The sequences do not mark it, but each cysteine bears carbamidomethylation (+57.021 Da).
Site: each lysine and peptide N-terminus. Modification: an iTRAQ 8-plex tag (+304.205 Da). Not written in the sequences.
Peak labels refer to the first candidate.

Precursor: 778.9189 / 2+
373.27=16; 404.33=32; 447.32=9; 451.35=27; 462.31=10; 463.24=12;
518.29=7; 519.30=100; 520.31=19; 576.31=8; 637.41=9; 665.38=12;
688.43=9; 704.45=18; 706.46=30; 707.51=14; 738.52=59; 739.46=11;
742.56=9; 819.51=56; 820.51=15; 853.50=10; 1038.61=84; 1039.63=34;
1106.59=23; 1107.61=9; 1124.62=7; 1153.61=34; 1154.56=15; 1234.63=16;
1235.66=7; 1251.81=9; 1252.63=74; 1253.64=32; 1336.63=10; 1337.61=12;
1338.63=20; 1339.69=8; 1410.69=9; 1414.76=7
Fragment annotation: 404.33 [b(1)] | 451.35 [y(1)] | 519.30 [b(2)] | 520.31 [b(2) iso1] | 576.31 [b(3)] | 637.41 [y(3)] | 704.45 [b(4)] | 738.52 [y(4)] | 739.46 [y(4) iso1] | 819.51 [b(5)] | 820.51 [b(5) iso1] | 853.50 [y(5)] | 1038.61 [y(7)] | 1039.63 [y(7) iso1] | 1106.59 [b(8)] | 1107.61 [b(8) iso1] | 1153.61 [y(8)] | 1154.56 [y(8) iso1]
Best candidate: VDGQDTGEK 99%
Mods: only the fixed ones | Molecular formula: C51[13C]14H109N17[15N]2O24 | Mass error: -4.5 ppm | Explained intensity: 62% | Bond coverage: 7 of 8 | Order not shown by the fragments: G7-E8

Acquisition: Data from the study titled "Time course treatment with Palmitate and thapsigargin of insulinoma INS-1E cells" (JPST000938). This one is from Rattus rattus. Sample conditions: material: INS-1E insulinoma cells; strain: INS-1E. For digestion, trypsin was used. For these measurements the instrument was LTQ Orbitrap Velos and fragmentation was done by CID. Low-resolution MS/MS; allow 0.5 m/z on fragment masses.